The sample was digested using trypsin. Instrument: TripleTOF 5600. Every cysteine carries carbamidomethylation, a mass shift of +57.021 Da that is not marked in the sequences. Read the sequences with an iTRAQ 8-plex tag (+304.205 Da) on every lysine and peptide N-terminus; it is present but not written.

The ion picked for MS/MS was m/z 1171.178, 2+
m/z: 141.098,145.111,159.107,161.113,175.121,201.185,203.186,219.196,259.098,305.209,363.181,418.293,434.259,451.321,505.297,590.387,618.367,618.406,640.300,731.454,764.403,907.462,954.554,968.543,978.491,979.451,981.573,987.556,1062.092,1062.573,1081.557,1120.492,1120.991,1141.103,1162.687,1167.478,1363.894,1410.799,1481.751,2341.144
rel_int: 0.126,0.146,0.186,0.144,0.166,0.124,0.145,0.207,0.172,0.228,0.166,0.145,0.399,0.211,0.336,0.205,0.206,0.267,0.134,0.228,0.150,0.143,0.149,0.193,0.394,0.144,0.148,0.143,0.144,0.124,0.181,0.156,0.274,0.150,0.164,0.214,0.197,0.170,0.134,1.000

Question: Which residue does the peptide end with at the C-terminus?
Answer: Arginine [R].

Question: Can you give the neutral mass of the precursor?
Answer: Take the m/z, subtract 1.00728, multiply what remains by 2, and you get 2340.341 Da.

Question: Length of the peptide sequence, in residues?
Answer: Residue count: 15.

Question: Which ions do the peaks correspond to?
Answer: 175.121 (y1) | 363.181 (y3) | 978.491 (y8) | 1410.799 (y9) | 954.554 (y14^2+) | 434.259 (b1) | 505.297 (b2) | 618.367 (b3) | 731.454 (b4) | 1363.894 (b7) | 981.573 (b12-NH3^2+) | 590.387 (a3) | 1162.687 (precursor-NH3^2+)

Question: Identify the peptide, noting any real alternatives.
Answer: EAIISLKPELFEGMR (confidence 0.99)

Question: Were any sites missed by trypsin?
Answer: No site was missed.

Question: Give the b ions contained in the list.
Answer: b1, b2, b3, b4 and b7.